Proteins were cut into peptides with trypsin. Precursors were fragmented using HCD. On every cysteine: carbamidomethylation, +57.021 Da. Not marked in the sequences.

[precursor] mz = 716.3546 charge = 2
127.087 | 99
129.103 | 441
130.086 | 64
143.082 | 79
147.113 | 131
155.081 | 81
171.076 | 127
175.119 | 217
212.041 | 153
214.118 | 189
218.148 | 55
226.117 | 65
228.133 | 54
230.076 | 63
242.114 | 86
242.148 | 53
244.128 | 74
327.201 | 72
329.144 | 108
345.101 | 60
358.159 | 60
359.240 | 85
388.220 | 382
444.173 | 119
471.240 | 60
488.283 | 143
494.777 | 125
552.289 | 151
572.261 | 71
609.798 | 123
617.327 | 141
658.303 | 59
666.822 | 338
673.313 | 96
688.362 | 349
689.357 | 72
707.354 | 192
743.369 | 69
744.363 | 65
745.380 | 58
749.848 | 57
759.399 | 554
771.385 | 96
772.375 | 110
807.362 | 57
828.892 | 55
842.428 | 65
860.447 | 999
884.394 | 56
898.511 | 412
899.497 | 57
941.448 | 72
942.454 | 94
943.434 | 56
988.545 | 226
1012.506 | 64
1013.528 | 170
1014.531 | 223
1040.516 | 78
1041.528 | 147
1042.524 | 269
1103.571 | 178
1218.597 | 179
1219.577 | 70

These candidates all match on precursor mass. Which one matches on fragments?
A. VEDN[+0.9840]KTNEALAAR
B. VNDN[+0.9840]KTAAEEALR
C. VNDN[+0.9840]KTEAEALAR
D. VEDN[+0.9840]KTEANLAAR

VNDN[+0.9840]KTAAEEALR, labeled B. Count of matched b and y ions: 2 for A, 19 for B, 16 for C and 2 for D.

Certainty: 99%
Interpreted peaks: 175.119: y1 +R, 359.240: y3 +AL, 488.283: y4 +E, 617.327: y5 +E, 688.362: y6 +A, 759.399: y7 +A, 860.447: y8 +T, 988.545: y9 +K, 494.777: y9 2+, 1103.571: y10 +N[+0.9840], 552.289: y10 2+, 1218.597: y11 +D, 609.798: y11 2+, 666.822: y12 2+ +N, 214.118: b2 +VN, 329.144: b3 +D, 444.173: b4 +N[+0.9840], 572.261: b5 +K, 673.313: b6 +T, 842.428: y8-H2O, 658.303: y12-NH3 2+, 707.354: parent-H2O 2+, 143.082: internal AA, 230.076: internal ND, 244.128: internal N[+0.9840]K, 345.101: internal NDN[+0.9840]